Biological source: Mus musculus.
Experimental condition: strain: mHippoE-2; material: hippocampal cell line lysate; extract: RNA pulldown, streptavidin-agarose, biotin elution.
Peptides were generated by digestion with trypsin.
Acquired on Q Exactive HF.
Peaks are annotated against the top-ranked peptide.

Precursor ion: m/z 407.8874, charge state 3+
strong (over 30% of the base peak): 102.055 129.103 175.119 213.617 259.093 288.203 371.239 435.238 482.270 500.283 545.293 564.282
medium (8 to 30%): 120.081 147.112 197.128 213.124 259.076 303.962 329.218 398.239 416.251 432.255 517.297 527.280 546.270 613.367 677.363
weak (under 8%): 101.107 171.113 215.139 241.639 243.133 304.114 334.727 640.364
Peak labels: 175.12 = y1; 288.20 = y2; 435.24 = y3; 564.28 = y4; 677.36 = y5; 329.22 = b3; 416.25 = b4; 545.29 = b5; 371.24 = y3-CH4SO; 500.28 = y4-CH4SO; 546.27 = y4-H2O; 613.37 = y5-CH4SO; 398.24 = b4-H2O; 527.28 = b5-H2O; 640.36 = b6-H2O; 101.11 = a1; 517.30 = a5; 215.14 = internal EL-CO; 243.13 = internal EL; 304.11 = internal SSE; 102.06 = E immonium
What it could be: {"KISSELEM(+15.99)LR": "99%"}
Mods: oxidation on M8; Calculated monoisotopic mass: 1220.6435 Da; Intensity explained: 65%; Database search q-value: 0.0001; Taxon: Mus musculus; Observed mass: 1220.640 Da